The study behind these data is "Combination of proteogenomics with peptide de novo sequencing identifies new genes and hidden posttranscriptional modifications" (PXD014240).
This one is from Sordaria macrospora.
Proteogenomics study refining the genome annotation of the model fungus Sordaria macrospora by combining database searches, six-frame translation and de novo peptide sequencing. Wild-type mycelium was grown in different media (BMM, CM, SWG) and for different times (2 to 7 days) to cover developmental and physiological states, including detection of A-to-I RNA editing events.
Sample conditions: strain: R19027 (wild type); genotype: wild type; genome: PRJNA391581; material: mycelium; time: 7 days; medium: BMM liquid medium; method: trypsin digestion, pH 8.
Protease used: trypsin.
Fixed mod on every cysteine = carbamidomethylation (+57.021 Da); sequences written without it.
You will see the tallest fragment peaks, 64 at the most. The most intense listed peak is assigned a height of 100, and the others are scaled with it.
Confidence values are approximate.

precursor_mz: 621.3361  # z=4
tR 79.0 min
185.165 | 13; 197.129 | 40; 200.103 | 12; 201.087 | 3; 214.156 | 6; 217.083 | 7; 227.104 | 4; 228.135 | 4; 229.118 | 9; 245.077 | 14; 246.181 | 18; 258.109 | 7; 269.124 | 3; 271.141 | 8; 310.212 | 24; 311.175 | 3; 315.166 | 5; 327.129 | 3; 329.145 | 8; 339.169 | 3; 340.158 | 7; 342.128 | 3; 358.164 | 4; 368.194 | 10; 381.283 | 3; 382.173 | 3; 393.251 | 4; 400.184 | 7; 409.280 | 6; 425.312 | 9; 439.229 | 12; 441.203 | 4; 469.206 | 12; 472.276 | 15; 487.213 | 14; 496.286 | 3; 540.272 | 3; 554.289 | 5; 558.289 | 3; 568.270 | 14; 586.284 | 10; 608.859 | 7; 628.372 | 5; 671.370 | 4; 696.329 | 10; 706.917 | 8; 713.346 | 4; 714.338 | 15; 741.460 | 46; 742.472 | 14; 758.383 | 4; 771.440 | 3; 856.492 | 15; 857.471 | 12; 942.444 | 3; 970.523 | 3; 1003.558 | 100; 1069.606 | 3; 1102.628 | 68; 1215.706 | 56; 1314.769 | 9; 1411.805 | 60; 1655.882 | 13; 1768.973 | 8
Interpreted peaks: 246.18 -> y2 | 472.28 -> y4 | 628.37 -> y5 | 741.46 -> y6 | 856.49 -> y7 | 1003.56 -> y8 | 1102.63 -> y9 | 1215.71 -> y10 | 1314.77 -> y11 | 1411.81 -> y12 | 1655.88 -> y14 | 1768.97 -> y15 | 200.10 -> b3 | 271.14 -> b4 | 400.18 -> b5 | 487.21 -> b6 | 586.28 -> b7 | 714.34 -> b8 | 942.44 -> b10 | 382.17 -> b5-H2O | 469.21 -> b6-H2O | 568.27 -> b7-H2O | 696.33 -> b8-H2O | 558.29 -> a7 | 197.13 -> internal PV | 201.09 -> internal AE | 217.08 -> internal ES | 227.10 -> internal EP | 228.14 -> internal VQ | 229.12 -> internal ID | 245.08 -> internal DE | 258.11 -> internal GAE | 310.21 -> internal PVL | 315.17 -> internal SVQ | 329.15 -> internal AGAE | 342.13 -> internal DEP | 409.28 -> internal PVLV | 496.29 -> internal LRPE | 671.37 -> internal PVLVFD
Peptide call: AAGAESVQIDEPVLVFDLRPEVK
Match confidence: firm, 99%
Explained intensity: 82%
Cleavages seen: 18 of 22
Order taken from the database: A1-G3, P20-E21, V22-K23